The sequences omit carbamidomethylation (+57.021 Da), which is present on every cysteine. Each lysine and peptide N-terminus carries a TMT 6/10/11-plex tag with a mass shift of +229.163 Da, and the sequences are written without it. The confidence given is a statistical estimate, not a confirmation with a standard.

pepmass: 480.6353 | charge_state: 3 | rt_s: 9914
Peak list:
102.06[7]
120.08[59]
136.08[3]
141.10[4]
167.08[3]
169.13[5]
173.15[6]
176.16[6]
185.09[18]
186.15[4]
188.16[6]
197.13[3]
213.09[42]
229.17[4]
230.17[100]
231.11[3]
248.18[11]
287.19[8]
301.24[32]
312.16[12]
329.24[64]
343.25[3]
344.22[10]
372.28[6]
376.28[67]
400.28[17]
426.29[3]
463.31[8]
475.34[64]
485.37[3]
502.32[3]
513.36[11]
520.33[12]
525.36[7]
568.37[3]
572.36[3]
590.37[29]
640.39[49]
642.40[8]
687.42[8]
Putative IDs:
1) VPVDLPDVK (0.99)
Modifications: only the fixed ones; Molecular formula: C61[13C]8H116N12[15N]2O18; Calculated mass: 1438.8801 Da; Precursor error: +2.7 ppm; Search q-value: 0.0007; Measured neutral mass: 1438.884 Da; Order not shown by the fragments: none
Explained peaks: {"y1": 376.28, "y2": 475.34, "y3": 590.37, "y4": 687.42, "y4 2+": 344.22, "b1": 329.24, "b2": 426.29, "b3": 525.36, "b4": 640.39, "y3-H2O": 572.36, "a1": 301.24, "internal PV-CO": 169.13, "internal PD-CO": 185.09, "internal PV": 197.13, "internal PD": 213.09, "internal PVD": 312.16, "tag ion": 230.17}

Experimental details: Species of origin: Emiliania huxleyi. Proteolysis: trypsin. The fragmentation method was HCD, and the measurements were made on Q Exactive HF.